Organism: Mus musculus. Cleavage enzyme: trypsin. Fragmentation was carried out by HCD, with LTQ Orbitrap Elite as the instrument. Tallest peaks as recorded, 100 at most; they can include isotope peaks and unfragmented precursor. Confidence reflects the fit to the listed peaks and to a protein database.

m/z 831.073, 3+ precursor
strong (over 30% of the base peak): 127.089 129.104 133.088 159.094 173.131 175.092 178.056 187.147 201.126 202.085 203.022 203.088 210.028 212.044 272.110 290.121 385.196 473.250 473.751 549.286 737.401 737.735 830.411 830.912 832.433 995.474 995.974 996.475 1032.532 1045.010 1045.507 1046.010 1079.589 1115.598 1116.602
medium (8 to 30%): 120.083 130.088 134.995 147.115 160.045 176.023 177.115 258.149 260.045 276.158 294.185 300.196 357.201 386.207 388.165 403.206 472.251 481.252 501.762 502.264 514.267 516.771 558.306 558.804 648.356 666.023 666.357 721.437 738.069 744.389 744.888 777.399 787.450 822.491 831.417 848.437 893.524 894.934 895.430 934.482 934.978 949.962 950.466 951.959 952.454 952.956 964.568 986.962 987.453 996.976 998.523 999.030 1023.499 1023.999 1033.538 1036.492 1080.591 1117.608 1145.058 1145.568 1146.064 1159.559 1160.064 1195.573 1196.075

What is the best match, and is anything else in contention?
  AMSLVSNEGDSEQNEIRNLQEK (confidence 90%)

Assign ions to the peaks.
129.104 y(1)-H2O, 130.088 y(1)-NH3, 147.115 y(1), 175.092 a(2), 203.088 b(2), 258.149 y(2)-H2O, 272.110 b(3)-H2O, 276.158 y(2), 290.121 b(3), 300.196 int. SLV, 385.196 b(4)-H2O, 386.207 y(3)-H2O, 403.206 b(4), 744.389 y(12)++, 744.888 y(12)++ isotope, 787.450 y(6), 894.934 y(15)++, 895.430 y(15)++ isotope, 951.959 y(16)++, 952.454 y(16)++ isotope, 952.956 y(16)++ 2nd isotope, 986.962 y(17)-NH3++, 995.474 y(17)++, 995.974 y(17)++ isotope, 996.475 y(17)++ 2nd isotope, 996.976 y(17)++ 3rd isotope, 1036.492 y(18)-NH3++, 1045.010 y(18)++, 1045.507 y(18)++ isotope, 1046.010 y(18)++ 2nd isotope, 1145.058 y(20)++, 1145.568 y(20)++ isotope, 1146.064 y(20)++ 2nd isotope

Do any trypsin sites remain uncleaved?
Yes, 1; the enzyme did not cut after R17.

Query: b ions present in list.
b2, b3 and b4.

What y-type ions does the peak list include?
y1, y2, y6, y12, y15, y16, y17, y18 and y20.

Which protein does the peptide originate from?
Inositol 1,4,5-trisphosphate-gated calcium channel ITPR2 (Itpr2, Q9Z329), residues 2631 to 2652.